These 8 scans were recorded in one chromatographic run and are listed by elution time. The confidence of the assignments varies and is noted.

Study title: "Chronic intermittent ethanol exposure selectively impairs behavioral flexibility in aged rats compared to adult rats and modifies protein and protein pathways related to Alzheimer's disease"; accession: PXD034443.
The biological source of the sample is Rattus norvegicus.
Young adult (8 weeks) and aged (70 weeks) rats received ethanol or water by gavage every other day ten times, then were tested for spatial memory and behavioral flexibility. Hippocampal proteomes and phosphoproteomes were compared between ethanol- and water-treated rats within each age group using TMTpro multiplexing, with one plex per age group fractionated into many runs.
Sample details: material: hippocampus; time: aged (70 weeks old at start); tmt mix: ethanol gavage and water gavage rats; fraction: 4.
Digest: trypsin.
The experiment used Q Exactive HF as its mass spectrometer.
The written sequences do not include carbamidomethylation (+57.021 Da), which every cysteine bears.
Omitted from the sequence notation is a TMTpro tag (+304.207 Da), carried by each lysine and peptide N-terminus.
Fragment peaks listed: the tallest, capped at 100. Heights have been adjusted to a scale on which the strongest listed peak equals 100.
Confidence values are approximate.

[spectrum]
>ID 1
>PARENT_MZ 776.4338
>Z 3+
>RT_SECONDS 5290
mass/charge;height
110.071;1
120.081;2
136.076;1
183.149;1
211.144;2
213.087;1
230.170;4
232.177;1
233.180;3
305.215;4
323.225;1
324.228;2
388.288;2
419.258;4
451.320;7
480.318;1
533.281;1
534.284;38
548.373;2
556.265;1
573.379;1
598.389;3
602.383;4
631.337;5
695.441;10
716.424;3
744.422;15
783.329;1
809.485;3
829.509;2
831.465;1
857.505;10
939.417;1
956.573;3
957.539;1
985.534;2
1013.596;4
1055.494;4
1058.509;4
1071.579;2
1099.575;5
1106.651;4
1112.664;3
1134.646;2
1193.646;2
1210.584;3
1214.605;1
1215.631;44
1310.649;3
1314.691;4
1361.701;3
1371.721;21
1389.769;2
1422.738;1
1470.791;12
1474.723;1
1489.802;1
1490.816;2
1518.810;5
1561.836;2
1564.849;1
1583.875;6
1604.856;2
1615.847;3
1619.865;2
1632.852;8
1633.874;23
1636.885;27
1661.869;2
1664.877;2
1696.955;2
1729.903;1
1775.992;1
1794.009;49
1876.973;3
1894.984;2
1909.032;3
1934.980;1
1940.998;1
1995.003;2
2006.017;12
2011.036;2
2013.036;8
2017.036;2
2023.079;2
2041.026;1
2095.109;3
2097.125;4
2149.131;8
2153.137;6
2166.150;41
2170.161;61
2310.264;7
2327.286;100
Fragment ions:
2327.29,precursor+
1794.01,y14+
1215.63,y8+
534.28,b2+
1371.72,y10+
744.42,b4+
1470.79,y11+
857.51,b5+
695.44,y3+
1632.85,b13+
451.32,y1+
1583.88,y12+
1518.81,b12+
631.34,b3+
1314.69,y9+
305.22,cleaved tag
419.26,b1+
1013.60,b7+
956.57,b6+
1112.66,b8+
809.49,y4+
598.39,y2+
1909.03,y15+
1876.97,b15+
716.42,a4+
1490.82,a12+
120.08,imm. F
1604.86,a13+
1696.96,y13+
829.51,a5+
324.23,int. PLL
1729.90,b14+
480.32,int. PLLVG
1775.99,y14-H2O+
Best match: NDPLLVGVPASENPFK and a sodium ion in place of a proton (+21.982 Da), position not fixed by the fragments [90%]
Source protein: Guanine nucleotide-binding protein G(I)/G(S)/G(O) subunit gamma-7 (Gng7, P43425)
Protein positions: 45-60
Observed mass: 2326.280 Da

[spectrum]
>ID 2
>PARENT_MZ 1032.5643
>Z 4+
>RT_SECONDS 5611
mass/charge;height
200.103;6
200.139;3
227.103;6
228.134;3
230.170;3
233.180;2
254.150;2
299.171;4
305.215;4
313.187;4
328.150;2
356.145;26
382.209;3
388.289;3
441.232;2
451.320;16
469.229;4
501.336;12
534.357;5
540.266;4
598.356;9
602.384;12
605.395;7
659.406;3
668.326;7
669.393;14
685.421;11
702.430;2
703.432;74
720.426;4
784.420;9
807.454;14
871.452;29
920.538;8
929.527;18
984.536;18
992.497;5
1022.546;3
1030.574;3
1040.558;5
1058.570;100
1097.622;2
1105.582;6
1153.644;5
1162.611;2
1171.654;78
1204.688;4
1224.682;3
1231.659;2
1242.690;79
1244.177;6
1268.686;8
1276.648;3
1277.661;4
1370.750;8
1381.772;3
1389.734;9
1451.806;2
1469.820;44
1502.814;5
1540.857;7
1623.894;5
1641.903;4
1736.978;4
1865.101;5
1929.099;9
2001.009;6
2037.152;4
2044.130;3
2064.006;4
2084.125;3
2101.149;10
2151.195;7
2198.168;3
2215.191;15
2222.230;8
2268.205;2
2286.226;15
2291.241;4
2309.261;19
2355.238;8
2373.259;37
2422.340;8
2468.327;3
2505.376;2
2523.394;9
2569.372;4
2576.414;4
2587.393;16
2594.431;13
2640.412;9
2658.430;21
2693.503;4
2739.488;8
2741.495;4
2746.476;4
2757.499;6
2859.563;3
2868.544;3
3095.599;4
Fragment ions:
1058.57,b7+
1242.69,b9+
1171.65,b8+
703.43,b4+
1469.82,b11+
2373.26,y17+
871.45,y5+
356.15,int. PEE
2658.43,y20+
2309.26,y17-CH4SO+
929.53,b6+
984.54,y6+
2587.39,y19+
451.32,y1+
2215.19,y15+
2286.23,y16+
807.45,y5-CH4SO+
669.39,y3+
2594.43,y20-CH4SO+
501.34,b2+
602.38,b3+
685.42,b4-H2O+
2101.15,y14+
2523.39,y19-CH4SO+
784.42,y4+
598.36,y2+
1929.10,y12+
2640.41,y20-H2O+
2355.24,y17-H2O+
2422.34,y18-CH4SO+
1370.75,b10+
920.54,y6-CH4SO+
1268.69,y9+
2739.49,y21-H2O+
2222.23,y16-CH4SO+
605.40,y3-CH4SO+
1540.86,b12+
668.33,int. PEEIAQ
2151.20,y15-CH4SO+
227.10,int. PE
2757.50,y21+
200.10,int. AQ
1040.56,b7-H2O+
1623.89,b13-H2O+
534.36,y2-CH4SO+
1153.64,b8-H2O+
1865.10,y12-CH4SO+
1204.69,y9-CH4SO+
2037.15,y14-CH4SO+
469.23,int. PEEI
299.17,int. AQV
305.22,cleaved tag
2569.37,y19-H2O+
1641.90,b13+
2746.48,b21+
2693.50,y21-CH4SO+
720.43,y4-CH4SO+
1736.98,b14-H2O+
313.19,int. IAQ
540.27,int. PEEIA
1224.68,b9-H2O+
1381.77,y10+
2198.17,y15-NH3+
2468.33,y18-H2O+
2044.13,y13+
1030.57,a7+
2084.13,b18+
228.13,int. QV
200.14,int. QV-CO
2868.54,y22-NH3+
2859.56,b22+
328.15,int. TPE
1097.62,y7+
2268.21,y16-H2O+
1451.81,b11-H2O+
Best match: PVTTPEEIAQVATISANGDKDIGNIISDAM[Oxidation]K [99%]
Molecular formula: C160[13C]21H303N39[15N]6O60S
Mass error: -0.2 ppm
Observed mass: 4126.228 Da

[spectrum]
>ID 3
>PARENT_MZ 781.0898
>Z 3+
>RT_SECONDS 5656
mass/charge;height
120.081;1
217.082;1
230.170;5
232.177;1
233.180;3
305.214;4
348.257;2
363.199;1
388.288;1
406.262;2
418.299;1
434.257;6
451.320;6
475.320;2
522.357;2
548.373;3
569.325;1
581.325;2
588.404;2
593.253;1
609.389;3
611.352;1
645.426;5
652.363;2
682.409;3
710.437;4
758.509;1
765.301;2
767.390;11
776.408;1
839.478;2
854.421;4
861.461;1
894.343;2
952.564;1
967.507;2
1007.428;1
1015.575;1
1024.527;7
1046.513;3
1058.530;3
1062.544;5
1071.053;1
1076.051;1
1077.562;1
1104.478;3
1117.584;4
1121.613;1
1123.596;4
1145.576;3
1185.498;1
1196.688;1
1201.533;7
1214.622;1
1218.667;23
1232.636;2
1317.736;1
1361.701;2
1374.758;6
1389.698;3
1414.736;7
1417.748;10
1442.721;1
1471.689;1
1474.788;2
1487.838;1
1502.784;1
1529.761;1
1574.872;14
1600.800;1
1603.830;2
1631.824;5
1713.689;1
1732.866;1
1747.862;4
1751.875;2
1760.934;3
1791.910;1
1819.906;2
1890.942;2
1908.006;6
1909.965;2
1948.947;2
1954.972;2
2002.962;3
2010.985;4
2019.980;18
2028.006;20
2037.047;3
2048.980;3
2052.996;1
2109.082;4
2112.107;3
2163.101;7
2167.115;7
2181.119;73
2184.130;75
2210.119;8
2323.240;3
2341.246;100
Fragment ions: no ion series assigned
Best match: unassigned
Observed mass: 2340.248 Da

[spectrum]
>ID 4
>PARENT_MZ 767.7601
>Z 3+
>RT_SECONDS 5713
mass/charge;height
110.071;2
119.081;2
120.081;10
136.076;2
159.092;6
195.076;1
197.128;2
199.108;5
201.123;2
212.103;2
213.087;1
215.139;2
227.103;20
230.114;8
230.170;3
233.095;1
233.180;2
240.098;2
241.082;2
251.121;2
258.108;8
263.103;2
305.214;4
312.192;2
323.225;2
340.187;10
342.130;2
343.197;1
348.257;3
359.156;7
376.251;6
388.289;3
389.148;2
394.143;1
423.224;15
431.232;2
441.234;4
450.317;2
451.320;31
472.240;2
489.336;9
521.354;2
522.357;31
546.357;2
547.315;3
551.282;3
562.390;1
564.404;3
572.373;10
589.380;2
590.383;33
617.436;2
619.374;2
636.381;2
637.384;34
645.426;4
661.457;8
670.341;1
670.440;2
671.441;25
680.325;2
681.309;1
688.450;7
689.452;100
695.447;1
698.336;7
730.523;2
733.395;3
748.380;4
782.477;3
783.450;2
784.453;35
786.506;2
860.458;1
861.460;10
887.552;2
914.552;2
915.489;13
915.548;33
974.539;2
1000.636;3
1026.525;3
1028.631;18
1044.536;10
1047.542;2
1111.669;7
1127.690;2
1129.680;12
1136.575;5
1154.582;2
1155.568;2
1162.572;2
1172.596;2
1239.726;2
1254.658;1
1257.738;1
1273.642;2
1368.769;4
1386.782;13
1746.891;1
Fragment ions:
689.45,b4+
784.45,y4+
637.38,y3+
915.55,b6+
590.38,b3+
451.32,y1+
522.36,y2+
671.44,b4-H2O+
227.10,int. PE
1028.63,b7+
1386.78,b10+
915.49,y5+
1129.68,b8+
340.19,int. PEL
572.37,b3-H2O+
120.08,imm. F
1044.54,y6+
489.34,b2+
230.11,int. TQ
258.11,int. QQ[Deamidated]
661.46,a4+
1111.67,b8-H2O+
698.34,int. PELTQQ[Deamidated]
359.16,int. TQQ[Deamidated]
376.25,b1+
199.11,int. PE-CO
441.23,int. PELT
305.21,cleaved tag
1368.77,b10-H2O+
1026.53,y6-H2O+
348.26,a1+
1000.64,a7+
1172.60,y7+
1239.73,b9-H2O+
786.51,b5+
1273.64,y8+
887.55,a6+
1155.57,y7-NH3+
215.14,int. LT
263.10,int. FD
472.24,int. ELTQ
1154.58,y7-H2O+
619.37,y3-H2O+
201.12,int. TV
212.10,int. TQ-H2O
389.15,int. QQ[Deamidated]M
197.13,int. VP
1257.74,b9+
562.39,a3+
343.20,int. LTQ
394.14,int. MFD
Best match: ALTVPELTQQ[Deamidated]MFDAK [99%]
Molecular formula: C91[13C]14H171N19[15N]4O31S
Mass error: +0.1 ppm
Observed mass: 2300.258 Da

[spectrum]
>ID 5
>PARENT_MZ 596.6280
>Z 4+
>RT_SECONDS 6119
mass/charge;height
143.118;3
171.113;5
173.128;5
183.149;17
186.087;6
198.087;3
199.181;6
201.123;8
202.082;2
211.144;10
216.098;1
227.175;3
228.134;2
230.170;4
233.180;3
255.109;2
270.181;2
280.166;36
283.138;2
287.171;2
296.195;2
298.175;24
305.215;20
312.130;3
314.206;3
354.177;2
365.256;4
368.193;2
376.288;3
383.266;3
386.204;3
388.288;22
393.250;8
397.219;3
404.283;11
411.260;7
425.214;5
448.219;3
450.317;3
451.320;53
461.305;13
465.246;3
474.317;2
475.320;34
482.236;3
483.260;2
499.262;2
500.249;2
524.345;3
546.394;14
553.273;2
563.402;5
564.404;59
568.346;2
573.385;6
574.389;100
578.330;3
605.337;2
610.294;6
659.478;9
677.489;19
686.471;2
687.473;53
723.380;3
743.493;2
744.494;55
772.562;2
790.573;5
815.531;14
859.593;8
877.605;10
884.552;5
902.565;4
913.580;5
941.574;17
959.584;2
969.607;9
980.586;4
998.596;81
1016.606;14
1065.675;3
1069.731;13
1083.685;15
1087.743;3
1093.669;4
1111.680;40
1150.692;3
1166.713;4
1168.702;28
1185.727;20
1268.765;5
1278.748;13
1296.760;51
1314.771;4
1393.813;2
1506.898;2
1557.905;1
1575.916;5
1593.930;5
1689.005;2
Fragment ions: no ion series assigned
Best match: unidentified
Observed mass: 2382.483 Da

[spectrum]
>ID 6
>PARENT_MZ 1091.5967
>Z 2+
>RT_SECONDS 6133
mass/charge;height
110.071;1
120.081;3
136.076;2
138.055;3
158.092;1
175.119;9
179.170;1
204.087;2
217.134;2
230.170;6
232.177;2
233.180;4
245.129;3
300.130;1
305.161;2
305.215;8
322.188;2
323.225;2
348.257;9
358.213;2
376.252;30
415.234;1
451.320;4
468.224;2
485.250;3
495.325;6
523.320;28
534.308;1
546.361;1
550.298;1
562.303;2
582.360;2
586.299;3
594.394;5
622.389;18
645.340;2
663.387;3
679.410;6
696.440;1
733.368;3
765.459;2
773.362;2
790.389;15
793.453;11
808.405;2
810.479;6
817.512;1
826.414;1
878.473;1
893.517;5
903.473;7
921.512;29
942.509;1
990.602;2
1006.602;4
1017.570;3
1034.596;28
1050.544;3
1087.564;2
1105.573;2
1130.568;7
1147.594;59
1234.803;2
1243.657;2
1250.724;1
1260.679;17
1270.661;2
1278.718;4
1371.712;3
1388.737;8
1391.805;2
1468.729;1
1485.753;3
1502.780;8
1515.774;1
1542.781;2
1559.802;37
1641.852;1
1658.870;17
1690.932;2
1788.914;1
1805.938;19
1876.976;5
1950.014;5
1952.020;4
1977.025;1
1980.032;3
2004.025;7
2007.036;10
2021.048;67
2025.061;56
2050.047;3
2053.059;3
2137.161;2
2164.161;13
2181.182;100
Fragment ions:
2181.18,precursor+
1147.59,y9+
1559.80,y13+
376.25,b1+
921.51,b6+
523.32,b2+
1034.60,b7+
1805.94,y15+
622.39,b3+
1658.87,y14+
1260.68,y10+
790.39,y6+
793.45,b5+
348.26,a1+
175.12,y1+
305.22,cleaved tag
1388.74,y11+
1502.78,y12+
1130.57,y9-NH3+
903.47,y7+
679.41,b4+
495.33,a2+
893.52,a6+
594.39,a3+
1006.60,a7+
1278.72,b9+
245.13,int. PF
586.30,y4+
1371.71,y11-NH3+
1017.57,b7-NH3+
1050.54,y8+
120.08,imm. F
1485.75,y12-NH3+
485.25,y3+
733.37,y5+
305.16,y2-NH3+
217.13,int. PF-CO
1542.78,y13-NH3+
1391.81,b10+
765.46,a5+
322.19,y2+
136.08,imm. Y
773.36,y6-NH3+
358.21,int. LPF
468.22,y3-NH3+
1243.66,y10-NH3+
562.30,int. PFIGF
415.23,int. PFIG
1250.72,a9+
1641.85,y14-NH3+
158.09,y1-NH3+
1788.91,y15-NH3+
300.13,int. GNQ
Best match: AFVGNQLPFIGFTYFR selected as M+1 [99%]
Molecular formula: C101[13C]7H154N22[15N]2O24
Source protein: Rho-associated protein kinase 2 (Rock2, Q62868)
Protein positions: 402-417
Observed mass: 2181.179 Da (M+1 peak)

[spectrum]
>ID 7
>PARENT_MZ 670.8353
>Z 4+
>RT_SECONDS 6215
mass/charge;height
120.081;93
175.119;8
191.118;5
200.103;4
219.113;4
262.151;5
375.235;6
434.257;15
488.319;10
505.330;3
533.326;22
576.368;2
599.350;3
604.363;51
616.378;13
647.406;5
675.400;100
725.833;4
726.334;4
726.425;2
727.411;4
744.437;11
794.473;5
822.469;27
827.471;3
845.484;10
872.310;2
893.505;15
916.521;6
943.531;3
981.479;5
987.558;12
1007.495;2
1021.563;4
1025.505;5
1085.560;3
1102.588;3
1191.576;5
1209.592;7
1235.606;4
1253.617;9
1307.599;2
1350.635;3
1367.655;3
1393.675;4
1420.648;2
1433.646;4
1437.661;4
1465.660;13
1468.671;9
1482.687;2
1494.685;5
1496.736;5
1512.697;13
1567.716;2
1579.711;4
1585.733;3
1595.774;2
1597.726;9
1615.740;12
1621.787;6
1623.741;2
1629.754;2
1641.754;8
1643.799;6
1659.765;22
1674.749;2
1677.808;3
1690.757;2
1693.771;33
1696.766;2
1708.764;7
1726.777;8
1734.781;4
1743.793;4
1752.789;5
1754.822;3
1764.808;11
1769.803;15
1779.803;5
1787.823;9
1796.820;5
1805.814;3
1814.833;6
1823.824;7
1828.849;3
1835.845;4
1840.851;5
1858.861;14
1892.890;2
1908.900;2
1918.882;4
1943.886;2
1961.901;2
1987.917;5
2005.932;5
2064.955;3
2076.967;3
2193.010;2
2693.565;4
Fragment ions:
675.40,b4+
120.08,imm. F
604.36,b3+
1693.77,b13+
822.47,b5+
533.33,b2+
1659.77,y15+
893.51,b6+
1769.80,y16-H2O+
434.26,b1+
1858.86,y17+
1512.70,y14+
1465.66,b11+
616.38,y5+
987.56,y9+
744.44,y6+
1764.81,b14+
845.48,y7+
488.32,y4+
1787.82,y16+
175.12,y1+
1641.75,y15-H2O+
375.24,y3+
916.52,y8+
1494.69,y14-H2O+
262.15,y2+
1840.85,y17-H2O+
1987.92,y18-H2O+
2005.93,y18+
794.47,a5+
647.41,a4+
191.12,int. AF-CO
727.41,y6-NH3+
1437.66,y13-H2O+
1918.88,b16-H2O+
1835.85,b15+
219.11,int. AF
200.10,int. AQ
1021.56,b7+
599.35,y5-NH3+
2064.96,b17+
1102.59,y10+
1350.64,y12-H2O+
1085.56,y10-NH3+
827.47,y7-H2O+
505.33,a2+
2076.97,y19+
726.43,y6-H2O+
2193.01,b18+
576.37,a3+
Best match: EVAAFAQFGSDLDAATQQLLSR plus a calcium ion in place of two protons (+37.947 Da), site not determined [90%]
Observed mass: 2679.312 Da

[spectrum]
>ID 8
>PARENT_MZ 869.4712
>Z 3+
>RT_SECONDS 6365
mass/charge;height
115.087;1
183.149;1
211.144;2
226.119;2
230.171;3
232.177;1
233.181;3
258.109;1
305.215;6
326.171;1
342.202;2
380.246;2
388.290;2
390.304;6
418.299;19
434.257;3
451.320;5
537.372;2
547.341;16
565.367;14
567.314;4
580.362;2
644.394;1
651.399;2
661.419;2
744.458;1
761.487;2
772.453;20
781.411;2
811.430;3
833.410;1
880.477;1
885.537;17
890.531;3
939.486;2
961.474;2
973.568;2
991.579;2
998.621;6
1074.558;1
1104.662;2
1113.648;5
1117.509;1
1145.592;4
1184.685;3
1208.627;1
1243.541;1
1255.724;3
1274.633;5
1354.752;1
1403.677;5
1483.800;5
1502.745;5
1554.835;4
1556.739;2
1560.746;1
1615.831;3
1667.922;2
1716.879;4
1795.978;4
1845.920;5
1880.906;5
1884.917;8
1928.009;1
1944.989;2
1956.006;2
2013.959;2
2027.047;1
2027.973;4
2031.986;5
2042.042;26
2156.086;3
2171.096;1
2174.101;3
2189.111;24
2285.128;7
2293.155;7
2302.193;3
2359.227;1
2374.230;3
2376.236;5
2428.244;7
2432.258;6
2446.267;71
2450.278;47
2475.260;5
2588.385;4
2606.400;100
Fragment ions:
2606.40,precursor+
2042.04,y15+
2189.11,y16+
418.30,b1+
565.37,b2+
305.22,cleaved tag
390.30,a1+
1403.68,y9+
1502.75,y10+
451.32,y1+
1845.92,y13+
1274.63,y8+
1483.80,b10+
1716.88,y12+
1554.84,b11+
1795.98,b13+
890.53,b5+
2156.09,b16+
811.43,y4+
1615.83,y11+
342.20,int. LVE
580.36,y2+
761.49,b4+
651.40,y3+
939.49,y5+
1944.99,y14+
991.58,b6+
1956.01,b14+
1667.92,b12+
973.57,b6-H2O+
537.37,a2+
1104.66,b7+
2171.10,y16-H2O+
2027.05,b15+
1928.01,a14+
326.17,int. PVE
Best match: IFPVETLVEEAIQCAEK plus a sodium ion in place of a proton (+21.982 Da), site not determined [90%]
Source protein: Enoyl-CoA hydratase, mitochondrial (Echs1, P14604)
Protein positions: 212-228
Observed mass: 2605.392 Da